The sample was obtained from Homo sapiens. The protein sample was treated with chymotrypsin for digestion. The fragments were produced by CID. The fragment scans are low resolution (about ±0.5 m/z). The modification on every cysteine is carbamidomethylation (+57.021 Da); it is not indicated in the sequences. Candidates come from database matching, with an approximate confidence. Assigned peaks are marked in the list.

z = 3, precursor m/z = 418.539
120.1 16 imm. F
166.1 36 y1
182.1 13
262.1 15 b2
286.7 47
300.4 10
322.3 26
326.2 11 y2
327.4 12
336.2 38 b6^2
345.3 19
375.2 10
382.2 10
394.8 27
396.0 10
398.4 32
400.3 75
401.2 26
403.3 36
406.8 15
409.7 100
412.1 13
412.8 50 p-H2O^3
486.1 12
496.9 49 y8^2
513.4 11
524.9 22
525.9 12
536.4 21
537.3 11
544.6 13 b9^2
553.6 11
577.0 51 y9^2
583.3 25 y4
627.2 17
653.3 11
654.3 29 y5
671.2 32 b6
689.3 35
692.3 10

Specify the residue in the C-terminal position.
The residue is phenylalanine (F).

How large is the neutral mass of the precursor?
Mass (neutral) 1252.595 Da, computed as (m/z − 1.00728) × 3.

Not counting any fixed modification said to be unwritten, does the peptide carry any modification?
No modification to report.

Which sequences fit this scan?
TCKPIAEKCF
P(correct): 99%
Competing matches: n/a

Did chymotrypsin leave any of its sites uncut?
No missed sites.